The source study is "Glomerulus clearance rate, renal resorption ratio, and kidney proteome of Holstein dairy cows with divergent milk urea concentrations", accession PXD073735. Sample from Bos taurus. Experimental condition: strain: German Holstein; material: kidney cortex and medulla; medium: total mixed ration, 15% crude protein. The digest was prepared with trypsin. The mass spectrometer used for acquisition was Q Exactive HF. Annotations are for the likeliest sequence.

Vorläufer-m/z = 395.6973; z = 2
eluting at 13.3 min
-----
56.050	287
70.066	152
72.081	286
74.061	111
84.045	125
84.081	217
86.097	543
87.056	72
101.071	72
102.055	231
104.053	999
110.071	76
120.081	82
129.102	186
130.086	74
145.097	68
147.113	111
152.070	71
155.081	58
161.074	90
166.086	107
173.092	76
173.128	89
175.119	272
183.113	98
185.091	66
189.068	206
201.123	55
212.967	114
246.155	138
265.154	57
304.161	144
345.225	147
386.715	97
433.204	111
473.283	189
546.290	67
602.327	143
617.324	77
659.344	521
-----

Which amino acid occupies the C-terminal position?
Arginine (R).

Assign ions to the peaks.
175.12 → y1 +R
473.28 → y4 +LGQ
602.33 → y5 +E
659.34 → y6 +G
189.07 → b2 +MG
161.07 → a2
84.05 → imm(E-H2O)
86.10 → imm(L/I)
101.07 → imm(Q)
102.06 → imm(E)
104.05 → imm(M)

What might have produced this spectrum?
MGELGQR (0.95)

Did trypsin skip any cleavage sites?
Count: 0.

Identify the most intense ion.
The peak at m/z 104.053 belongs to imm(M), i.e. the immonium ion of methionine.

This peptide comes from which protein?
NTR domain-containing protein (LOC112442231, F1MY12), residues 1 to 7.